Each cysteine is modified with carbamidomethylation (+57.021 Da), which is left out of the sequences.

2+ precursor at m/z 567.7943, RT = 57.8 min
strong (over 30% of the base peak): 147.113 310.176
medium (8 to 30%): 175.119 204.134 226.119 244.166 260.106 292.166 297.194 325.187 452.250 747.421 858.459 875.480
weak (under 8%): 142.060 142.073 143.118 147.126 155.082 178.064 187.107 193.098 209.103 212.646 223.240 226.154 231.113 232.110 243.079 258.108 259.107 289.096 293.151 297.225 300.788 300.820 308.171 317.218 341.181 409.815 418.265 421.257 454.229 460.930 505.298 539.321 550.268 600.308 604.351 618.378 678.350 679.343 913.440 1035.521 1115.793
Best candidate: VCQELSTLGK (0.99)
Explained intensity: 37%
Backbone bonds with an ion: 9 of 9
From protein: Vitamin D-binding protein (Gc, P04276)
Protein positions: 28-37
Protein's organism: Rattus norvegicus
Neutral mass: 1133.574 Da
Peaks accounted for: y_1 at 147.113, y_8 at 875.480, y_7 at 747.421, y_8-17 at 858.459, b_2 at 260.106, y_2 at 204.134, y_5 at 505.298, a_2 at 232.110, y_6 at 618.378, y_9 at 1035.521, b_8-18 at 913.440, y_2-17 at 187.107, y_4 at 418.265, y_3 at 317.218

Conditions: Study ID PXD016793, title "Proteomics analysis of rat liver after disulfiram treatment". Sampled organism(s): Rattus norvegicus. Proteins were proteolysed with trypsin. Instrument: Q Exactive, HCD.